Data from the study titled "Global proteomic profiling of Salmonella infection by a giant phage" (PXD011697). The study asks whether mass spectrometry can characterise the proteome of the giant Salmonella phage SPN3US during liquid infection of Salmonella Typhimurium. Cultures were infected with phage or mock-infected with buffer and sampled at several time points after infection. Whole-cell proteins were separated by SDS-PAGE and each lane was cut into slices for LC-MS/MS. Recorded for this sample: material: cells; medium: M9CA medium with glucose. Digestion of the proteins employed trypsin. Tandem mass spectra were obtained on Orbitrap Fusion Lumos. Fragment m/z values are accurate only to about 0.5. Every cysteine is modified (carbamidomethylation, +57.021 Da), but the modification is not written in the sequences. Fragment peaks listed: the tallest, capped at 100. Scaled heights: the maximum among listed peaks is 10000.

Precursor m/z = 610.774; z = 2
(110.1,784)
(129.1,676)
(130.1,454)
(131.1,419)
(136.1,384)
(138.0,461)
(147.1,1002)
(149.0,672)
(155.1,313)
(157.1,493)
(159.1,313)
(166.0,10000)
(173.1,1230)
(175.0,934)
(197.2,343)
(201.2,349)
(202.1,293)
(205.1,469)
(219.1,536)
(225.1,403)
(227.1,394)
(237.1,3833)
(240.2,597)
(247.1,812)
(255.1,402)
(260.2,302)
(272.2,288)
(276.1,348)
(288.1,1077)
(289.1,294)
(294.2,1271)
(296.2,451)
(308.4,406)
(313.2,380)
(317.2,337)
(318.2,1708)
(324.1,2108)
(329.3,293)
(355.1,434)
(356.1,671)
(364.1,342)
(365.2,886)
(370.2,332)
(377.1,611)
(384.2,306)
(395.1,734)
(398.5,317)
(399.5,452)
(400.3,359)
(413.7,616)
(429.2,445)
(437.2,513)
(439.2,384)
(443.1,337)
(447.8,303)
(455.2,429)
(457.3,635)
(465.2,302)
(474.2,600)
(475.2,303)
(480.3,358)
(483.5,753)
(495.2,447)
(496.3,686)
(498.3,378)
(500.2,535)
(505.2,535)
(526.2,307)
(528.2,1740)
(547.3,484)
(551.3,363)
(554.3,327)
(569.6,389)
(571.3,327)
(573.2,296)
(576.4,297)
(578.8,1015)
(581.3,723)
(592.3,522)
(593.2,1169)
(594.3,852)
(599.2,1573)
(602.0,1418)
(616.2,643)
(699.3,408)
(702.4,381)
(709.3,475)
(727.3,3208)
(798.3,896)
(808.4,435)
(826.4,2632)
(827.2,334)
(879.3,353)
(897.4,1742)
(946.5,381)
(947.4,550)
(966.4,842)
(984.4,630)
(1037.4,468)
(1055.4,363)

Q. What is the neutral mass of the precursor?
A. 1219.533 Da. Working: subtract the proton mass 1.00728 from the m/z, then multiply by 2.

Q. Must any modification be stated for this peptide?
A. Yes, it is modified: oxidation on M12.

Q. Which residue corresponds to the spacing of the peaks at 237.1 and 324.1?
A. The observed gap, 87.0, agrees with the residue mass of serine (S), 87.0.

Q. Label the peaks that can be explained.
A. y1 = 166.0, y2 = 237.1, y3 = 324.1, y4 = 395.1, b5 = 528.2, b6 = 599.2, b7 = 727.3, b8 = 826.4, b9 = 897.4, b10 = 984.4, b11 = 1055.4, y2-18 = 219.1, y4-18 = 377.1, b4-18 = 439.2, b6-18 = 581.3, b7-18 = 709.3, b8-18 = 808.4, b9-18 = 879.3, b10-18 = 966.4, b11-18 = 1037.4, a2 = 205.1, a4 = 429.2, a5 = 500.2, precursor-18^2+ = 602.0, imm(H) = 110.1, b8 M+1 = 827.2

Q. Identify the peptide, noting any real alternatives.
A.
1. TMSHAAQVASAM[Oxidation] - 99%

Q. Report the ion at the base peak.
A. The signal at m/z 166.0 corresponds to y1, namely the last residue (M), charge 1+.

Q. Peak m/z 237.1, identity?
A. Peak m/z 237.1 -> y2: the last 2 residues (AM), charge 1+.

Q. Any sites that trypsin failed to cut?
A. No, none.